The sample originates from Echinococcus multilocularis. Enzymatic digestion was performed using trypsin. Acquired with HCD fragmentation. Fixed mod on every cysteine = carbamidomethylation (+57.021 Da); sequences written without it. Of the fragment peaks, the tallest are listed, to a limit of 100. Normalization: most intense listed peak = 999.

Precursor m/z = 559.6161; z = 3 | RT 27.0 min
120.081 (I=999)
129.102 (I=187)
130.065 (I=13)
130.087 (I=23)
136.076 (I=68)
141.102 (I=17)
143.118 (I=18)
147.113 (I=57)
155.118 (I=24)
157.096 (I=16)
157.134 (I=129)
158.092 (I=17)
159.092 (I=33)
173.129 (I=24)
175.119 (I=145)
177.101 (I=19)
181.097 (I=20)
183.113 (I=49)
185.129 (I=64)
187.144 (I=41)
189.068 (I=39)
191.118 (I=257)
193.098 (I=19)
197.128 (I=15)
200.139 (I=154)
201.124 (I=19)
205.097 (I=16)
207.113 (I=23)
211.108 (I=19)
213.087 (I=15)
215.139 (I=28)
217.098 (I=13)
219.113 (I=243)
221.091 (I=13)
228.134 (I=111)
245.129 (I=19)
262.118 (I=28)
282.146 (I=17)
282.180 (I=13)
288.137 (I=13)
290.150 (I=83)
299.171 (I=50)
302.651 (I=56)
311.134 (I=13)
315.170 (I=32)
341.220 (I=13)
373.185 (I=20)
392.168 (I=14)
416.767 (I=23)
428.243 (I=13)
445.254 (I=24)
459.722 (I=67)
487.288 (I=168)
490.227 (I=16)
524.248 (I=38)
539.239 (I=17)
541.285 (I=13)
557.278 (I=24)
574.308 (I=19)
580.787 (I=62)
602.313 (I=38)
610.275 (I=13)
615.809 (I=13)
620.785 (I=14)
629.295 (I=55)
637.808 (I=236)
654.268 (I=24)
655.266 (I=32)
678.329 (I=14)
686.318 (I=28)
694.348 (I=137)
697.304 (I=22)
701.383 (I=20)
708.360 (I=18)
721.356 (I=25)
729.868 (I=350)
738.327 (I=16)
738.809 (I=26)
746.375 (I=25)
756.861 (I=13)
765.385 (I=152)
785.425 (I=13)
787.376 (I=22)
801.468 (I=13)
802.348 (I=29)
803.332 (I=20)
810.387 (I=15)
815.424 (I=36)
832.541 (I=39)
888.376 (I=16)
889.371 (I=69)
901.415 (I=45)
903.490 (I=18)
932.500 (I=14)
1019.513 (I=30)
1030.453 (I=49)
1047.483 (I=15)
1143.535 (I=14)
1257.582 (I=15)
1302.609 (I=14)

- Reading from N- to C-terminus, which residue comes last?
  Arginine (R)

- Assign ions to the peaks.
  120.081 [immonium F], 157.134 [AI-CO internal], 158.092 [y1-NH3], 175.119 [y1], 185.129 [AI internal], 191.118 [a2], 200.139 [IN-CO internal], 219.113 [b2], 228.134 [IN internal], 290.150 [b3], 299.171 [AIN internal], 341.220 [INL internal], 459.722 [y7++], 524.248 [y8++], 557.278 [y4-NH3], 574.308 [y4], 580.787 [y9++], 629.295 [y10-NH3++], 637.808 [y10++], 686.318 [y5-NH3], 694.348 [y11++], 721.356 [y12-NH3++], 729.868 [y12++], 765.385 [y13++], 787.376 [y6-NH3], 901.415 [y7-NH3], 1030.453 [y8-NH3], 1047.483 [y8], 1143.535 [y9-NH3], 1257.582 [y10-NH3]

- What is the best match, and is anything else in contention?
  FAAINLENTEENRR (confidence 99%)
Probable second peptide in the scan: VGFNVDPGSVK (2+, m/z 559.80): 147.113 [y1], 157.096 [b2], 487.288 [y5], 602.313 [y6], 701.383 [y7], 815.424 [y8], 1019.513 [y10]